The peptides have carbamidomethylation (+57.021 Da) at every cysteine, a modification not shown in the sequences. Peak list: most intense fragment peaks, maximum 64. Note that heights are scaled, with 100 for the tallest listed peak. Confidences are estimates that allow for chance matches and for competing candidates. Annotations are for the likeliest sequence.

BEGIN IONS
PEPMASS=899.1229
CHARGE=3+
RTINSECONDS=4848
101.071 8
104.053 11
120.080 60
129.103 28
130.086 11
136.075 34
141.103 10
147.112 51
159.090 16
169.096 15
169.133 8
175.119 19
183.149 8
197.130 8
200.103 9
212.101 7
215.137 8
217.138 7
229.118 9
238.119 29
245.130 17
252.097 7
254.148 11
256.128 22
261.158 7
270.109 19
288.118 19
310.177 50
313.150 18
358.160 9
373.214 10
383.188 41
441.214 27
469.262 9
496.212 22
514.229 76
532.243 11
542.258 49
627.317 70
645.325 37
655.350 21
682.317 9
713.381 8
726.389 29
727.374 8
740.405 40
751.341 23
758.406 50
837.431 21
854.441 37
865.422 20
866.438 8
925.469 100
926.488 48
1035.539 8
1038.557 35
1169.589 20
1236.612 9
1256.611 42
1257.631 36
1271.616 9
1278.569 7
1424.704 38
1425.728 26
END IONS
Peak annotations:
y8	925.469
b5-H2O	514.229
b6-H2O	627.317
y1	147.112
y2	310.177
b7	758.406
y4	542.258
y11	1256.611
b4-H2O	383.188
b7-H2O	740.405
y13	1424.704
y7	854.441
b6	645.325
y9	1038.557
imm. Y	136.075
y6	726.389
int. PAS-H2O	238.119
y1-H2O	129.103
y3	441.214
int. PAS	256.128
y5	655.350
y7-NH3	837.431
y10	1169.589
b3-H2O	270.109
b3	288.118
int. PSGA	313.150
int. IM	245.130
int. PA	169.096
b5	532.243
y1-NH3	130.086
imm. M	104.053
int. PA-CO	141.103
b13	1271.616
int. AQ	200.103
int. TI	215.137
imm. Q	101.071
int. NP	212.101
Candidates:
1. EGTIMLLPSGASNPASMIAQALTMYK	0.99
Molecular formula: C117H195N29O37S3
Calculated mass: 2694.3431 Da
Precursor mass error: +1.4 ppm
Cleavages seen: 16 of 25
Observed mass: 2694.347 Da

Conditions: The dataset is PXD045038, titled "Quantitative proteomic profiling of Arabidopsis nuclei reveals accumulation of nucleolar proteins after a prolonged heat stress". The sample derives from Arabidopsis thaliana. Experimental condition: strain: Col-0; material: seedling nuclei; time: 15-day-old seedlings; medium: MS medium with 1% sucrose; extract: nuclear protein extract. The digest was prepared with trypsin. Recorded on Q Exactive Plus.